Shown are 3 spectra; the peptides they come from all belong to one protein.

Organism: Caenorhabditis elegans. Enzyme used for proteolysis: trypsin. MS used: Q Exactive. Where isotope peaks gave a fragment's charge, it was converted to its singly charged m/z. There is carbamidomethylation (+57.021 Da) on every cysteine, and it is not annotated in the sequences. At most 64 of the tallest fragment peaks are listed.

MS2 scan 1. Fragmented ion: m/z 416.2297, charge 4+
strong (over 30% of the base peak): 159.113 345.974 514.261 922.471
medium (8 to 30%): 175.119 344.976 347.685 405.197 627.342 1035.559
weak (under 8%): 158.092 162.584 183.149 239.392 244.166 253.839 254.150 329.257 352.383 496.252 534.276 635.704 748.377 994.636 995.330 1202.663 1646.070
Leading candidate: ERIDLLLDRN[Deamidated]TFR (confidence 0.90)
Ions assigned:
ion	m/z
y(1)-NH3	158.092
y(1)	175.119
y(5) 2+	347.685
y(6) 2+	405.197
b(4)-H2O	496.252
b(4)	514.261
b(5)	627.342
y(7)	922.471
y(8)	1035.559

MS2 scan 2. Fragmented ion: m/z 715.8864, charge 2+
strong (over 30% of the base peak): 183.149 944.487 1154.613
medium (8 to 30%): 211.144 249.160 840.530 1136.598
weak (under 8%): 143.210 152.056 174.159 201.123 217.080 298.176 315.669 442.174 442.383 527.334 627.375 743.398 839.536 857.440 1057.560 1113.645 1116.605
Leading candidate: YLPLSNTDAAPIR (confidence 0.99)
Ions assigned:
ion	m/z
int LP-CO	183.149
int LS	201.123
int LP	211.144
int TD	217.080
a(2)	249.160
int PLS	298.176
y(5)	527.334
y(7)	743.398
y(8)	857.440
y(9)	944.487
y(10)	1057.560
y(11)-H2O	1136.598
y(11)	1154.613

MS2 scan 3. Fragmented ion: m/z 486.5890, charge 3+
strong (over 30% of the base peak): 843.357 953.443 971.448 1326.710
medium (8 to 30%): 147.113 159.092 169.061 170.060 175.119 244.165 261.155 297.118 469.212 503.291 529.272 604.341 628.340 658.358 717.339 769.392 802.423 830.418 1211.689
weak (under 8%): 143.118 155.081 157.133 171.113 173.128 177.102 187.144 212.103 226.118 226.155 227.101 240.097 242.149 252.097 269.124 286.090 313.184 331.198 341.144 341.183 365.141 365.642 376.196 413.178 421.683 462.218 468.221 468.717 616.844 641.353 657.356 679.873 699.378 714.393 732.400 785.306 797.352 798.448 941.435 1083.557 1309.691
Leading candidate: MN[Deamidated]GRTVGIVGNNPK (confidence 0.95)
Ions assigned:
ion	m/z
y(1)	147.113
y(2)-H2O	226.155
y(2)	244.165
y(3)-NH3	341.183
y(5)	529.272
y(6)	628.340
b(7)	717.339
y(8)	798.448
a(8)	802.423
b(8)	830.418
y(12)	1211.689
y(13)-NH3	1309.691
y(13)	1326.710

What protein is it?
Propionyl-CoA carboxylase beta chain, mitochondrial (pccb-1, Q20676).

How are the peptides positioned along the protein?
ERIDLLLDRNTFR (66-78), YLPLSNTDAAPIR (273-285), MNGRTVGIVGNNPK (343-356).

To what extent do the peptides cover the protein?
40 of 536 residues (7%).